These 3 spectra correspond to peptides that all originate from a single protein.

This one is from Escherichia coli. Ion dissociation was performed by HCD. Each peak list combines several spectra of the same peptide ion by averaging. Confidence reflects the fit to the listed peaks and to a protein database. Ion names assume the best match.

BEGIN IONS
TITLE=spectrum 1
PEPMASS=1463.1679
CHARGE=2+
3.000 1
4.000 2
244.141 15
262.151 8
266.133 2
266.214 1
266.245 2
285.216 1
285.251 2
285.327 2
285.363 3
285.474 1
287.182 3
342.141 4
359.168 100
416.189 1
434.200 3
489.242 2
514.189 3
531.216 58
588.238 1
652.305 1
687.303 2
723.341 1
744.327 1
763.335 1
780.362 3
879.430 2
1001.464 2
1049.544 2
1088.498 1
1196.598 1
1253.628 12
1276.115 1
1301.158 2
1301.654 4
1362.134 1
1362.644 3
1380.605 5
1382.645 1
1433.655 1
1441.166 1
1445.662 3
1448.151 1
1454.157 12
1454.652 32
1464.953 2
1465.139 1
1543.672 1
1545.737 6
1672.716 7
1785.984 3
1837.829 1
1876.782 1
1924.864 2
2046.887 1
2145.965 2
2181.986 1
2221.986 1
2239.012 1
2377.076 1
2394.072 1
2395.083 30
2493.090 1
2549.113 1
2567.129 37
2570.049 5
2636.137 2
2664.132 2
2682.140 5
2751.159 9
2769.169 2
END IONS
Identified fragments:
b(2): 244.141
b(3)-NH3: 342.141
b(3): 359.168
b(4): 416.189
y(5): 489.242
b(5)-NH3: 514.189
b(5): 531.216
b(6): 588.238
y(6): 652.305
b(7): 687.303
y(7): 723.341
b(8): 744.327
y(8)-NH3: 763.335
y(8): 780.362
y(9): 879.430
b(11): 1001.464
y(11): 1049.544
b(12): 1088.498
y(12): 1196.598
y(13): 1253.628
b(14): 1380.605
y(14): 1382.645
parent-H2O^2: 1454.157
parent-NH3^2: 1454.652
b(15): 1543.672
y(15): 1545.737
b(16): 1672.716
y(17): 1837.829
b(18): 1876.782
y(18): 1924.864
b(20): 2046.887
b(21): 2145.965
y(21): 2181.986
y(22)-NH3: 2221.986
y(22): 2239.012
y(24)-H2O: 2377.076
y(24): 2395.083
y(25)-NH3: 2493.090
y(26)-H2O: 2549.113
y(26): 2567.129
b(27): 2636.137
y(27)-H2O: 2664.132
y(27): 2682.140
Proposed sequence: RSN[+0.9840]GDGVGGSISYEYEGFGIVGAYGAADR
ID confidence: 99%
Not ruled out: none in contention

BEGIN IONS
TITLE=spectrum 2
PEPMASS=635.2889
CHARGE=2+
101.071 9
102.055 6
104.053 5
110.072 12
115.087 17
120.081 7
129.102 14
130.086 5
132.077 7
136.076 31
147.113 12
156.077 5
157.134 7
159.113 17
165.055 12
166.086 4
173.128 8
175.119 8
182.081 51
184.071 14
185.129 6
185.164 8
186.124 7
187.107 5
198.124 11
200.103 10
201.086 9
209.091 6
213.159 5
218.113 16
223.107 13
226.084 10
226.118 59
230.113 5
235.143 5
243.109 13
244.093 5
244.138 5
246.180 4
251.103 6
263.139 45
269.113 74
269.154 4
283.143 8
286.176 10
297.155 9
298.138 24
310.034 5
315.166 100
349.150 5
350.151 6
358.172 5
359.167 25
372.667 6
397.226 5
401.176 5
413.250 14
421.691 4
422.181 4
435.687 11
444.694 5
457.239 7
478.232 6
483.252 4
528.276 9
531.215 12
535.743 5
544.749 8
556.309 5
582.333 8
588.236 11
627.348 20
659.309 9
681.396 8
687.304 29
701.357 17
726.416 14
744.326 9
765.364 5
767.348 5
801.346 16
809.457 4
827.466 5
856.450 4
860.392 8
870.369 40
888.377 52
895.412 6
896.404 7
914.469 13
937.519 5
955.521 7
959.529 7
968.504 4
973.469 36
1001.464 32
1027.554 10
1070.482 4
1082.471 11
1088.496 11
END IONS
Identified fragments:
Y immonium: 136.076
y(1): 182.081
b(2): 244.138
y(2)-H2O: 251.103
y(2): 269.113
int(GGSI): 315.166
b(3): 359.167
b(8)^2: 372.667
b(9)^2: 401.176
b(10)-H2O^2: 435.687
b(10)^2: 444.694
b(5): 531.215
b(12)-H2O^2: 535.743
b(12)^2: 544.749
b(6): 588.236
a(7): 659.309
b(7): 687.304
b(8): 744.326
b(9): 801.346
a(10): 860.392
b(10)-H2O: 870.369
b(10): 888.377
a(11): 973.469
b(11): 1001.464
b(12)-H2O: 1070.482
b(12): 1088.496
Proposed sequence: RSN[+0.9840]GDGVGGSISY
ID confidence: 99%
Not ruled out: none in contention

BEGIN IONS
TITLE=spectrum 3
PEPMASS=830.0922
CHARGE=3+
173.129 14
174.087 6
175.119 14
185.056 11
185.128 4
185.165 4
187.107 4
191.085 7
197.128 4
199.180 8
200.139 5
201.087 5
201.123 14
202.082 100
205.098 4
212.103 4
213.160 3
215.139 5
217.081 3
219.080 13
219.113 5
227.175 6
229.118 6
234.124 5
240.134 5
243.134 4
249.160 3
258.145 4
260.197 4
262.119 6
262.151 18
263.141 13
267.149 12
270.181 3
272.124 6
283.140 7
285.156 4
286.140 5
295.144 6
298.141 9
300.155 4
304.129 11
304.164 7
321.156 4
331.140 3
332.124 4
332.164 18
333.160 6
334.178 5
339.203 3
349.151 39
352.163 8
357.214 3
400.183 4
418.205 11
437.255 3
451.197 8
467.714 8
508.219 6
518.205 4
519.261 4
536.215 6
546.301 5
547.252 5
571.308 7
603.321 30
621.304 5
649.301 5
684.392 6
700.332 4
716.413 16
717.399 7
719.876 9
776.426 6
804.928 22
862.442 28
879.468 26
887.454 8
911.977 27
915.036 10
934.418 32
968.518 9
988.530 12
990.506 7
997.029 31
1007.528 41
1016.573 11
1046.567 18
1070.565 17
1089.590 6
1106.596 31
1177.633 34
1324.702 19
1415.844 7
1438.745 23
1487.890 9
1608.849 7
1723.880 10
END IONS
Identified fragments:
a(2): 174.087
y(1): 175.119
b(2)-NH3: 185.056
int(LV-CO): 185.165
b(2): 202.082
int(FG): 205.098
int(LV): 213.160
int(FA): 219.113
int(NF-CO): 234.124
int(NF): 262.119
int(FF-CO): 267.149
int(GLV): 270.181
int(VDG): 272.124
int(GLN): 285.156
int(DGL): 286.140
int(FF): 295.144
y(2): 304.164
a(3): 321.156
b(3)-H2O: 331.140
b(3)-NH3: 332.124
int(NFA): 333.160
int(YLG): 334.178
b(3): 349.151
int(FFG): 352.163
int(DGLN): 400.183
y(3): 418.205
b(5)-NH3: 536.215
y(4): 546.301
y(5): 603.321
b(6)-NH3: 649.301
y(6): 716.413
y(12)^2: 719.876
y(14)^2: 804.928
y(15)^2: 862.442
y(7): 879.468
y(16)^2: 911.977
y(17)^2: 968.518
y(8)-NH3: 990.506
y(18)^2: 997.029
y(8): 1007.528
y(19)^2: 1070.565
y(9): 1106.596
y(10): 1177.633
y(11): 1324.702
y(12): 1438.745
y(14): 1608.849
y(15): 1723.880
Proposed sequence: SNFFGLVDGLNFAVQYLGKNER
ID confidence: 99%
Not ruled out: none in contention

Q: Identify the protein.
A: Outer membrane porin F (ompF, P02931).

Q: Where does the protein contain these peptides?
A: SNFFGLVDGLNFAVQYLGKNER (164-185), RSNGDGVGGSISY (190-202), RSNGDGVGGSISYEYEGFGIVGAYGAADR (190-218).

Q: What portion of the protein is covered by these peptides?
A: 51 of 362 residues covered (14%).